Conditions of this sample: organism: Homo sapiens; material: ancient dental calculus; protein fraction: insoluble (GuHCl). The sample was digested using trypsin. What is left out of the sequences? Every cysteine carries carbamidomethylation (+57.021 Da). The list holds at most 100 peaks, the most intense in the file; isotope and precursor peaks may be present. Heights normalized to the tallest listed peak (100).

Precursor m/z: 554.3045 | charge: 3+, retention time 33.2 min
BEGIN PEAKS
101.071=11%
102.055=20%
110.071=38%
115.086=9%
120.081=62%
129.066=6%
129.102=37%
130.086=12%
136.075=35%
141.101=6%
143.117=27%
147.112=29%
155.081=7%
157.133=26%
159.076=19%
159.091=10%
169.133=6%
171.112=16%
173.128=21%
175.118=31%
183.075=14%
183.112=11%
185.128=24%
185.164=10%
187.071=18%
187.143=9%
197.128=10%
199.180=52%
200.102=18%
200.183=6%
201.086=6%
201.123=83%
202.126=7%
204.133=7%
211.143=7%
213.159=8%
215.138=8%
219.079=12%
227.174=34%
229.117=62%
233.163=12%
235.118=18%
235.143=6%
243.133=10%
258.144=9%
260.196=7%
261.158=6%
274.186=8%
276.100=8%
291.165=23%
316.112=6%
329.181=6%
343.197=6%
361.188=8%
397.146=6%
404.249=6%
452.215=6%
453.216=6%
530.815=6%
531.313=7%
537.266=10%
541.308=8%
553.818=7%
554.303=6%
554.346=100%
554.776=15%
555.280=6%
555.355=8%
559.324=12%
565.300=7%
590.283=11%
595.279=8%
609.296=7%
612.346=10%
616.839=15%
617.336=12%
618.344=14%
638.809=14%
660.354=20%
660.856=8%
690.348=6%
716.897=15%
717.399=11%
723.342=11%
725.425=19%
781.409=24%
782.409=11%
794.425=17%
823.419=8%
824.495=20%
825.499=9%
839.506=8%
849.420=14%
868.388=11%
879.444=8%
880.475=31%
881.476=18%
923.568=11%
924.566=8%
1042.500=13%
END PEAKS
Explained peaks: 147.112 is y1 | 204.133 is y2 | 291.165 is y3 | 404.249 is y4 | 541.308 is y5 | 612.346 is y6 | 725.425 is y7 | 824.495 is y8 | 923.568 is y9 | 530.815 is y10²⁺ | 559.324 is y11²⁺ | 616.839 is y12²⁺ | 660.354 is y13²⁺ | 716.897 is y14²⁺ | 229.117 is b2 | 129.102 is y1-H2O | 130.086 is y1-NH3 | 201.123 is a2 | 554.303 is precursor³⁺ | 258.144 is int(ISG) | 397.146 is int(SN(deam)GH) | 102.055 is immonium E | 110.071 is immonium H | 202.126 is a2 13C | 531.313 is y10²⁺ 13C | 617.336 is y12²⁺ 13C | 660.856 is y13²⁺ 13C | 717.399 is y14²⁺ 13C | 825.499 is y8 13C | 924.566 is y9 13C
First choice: VELSN(deam)GHVVLAHISGK
Confidence in the match: 99%
Mods: deamidation on N5
Elemental formula: C73H121N21O23
Theoretical neutral mass: 1659.8944 Da
Mass error: -1.7 ppm
Matched intensity: 34%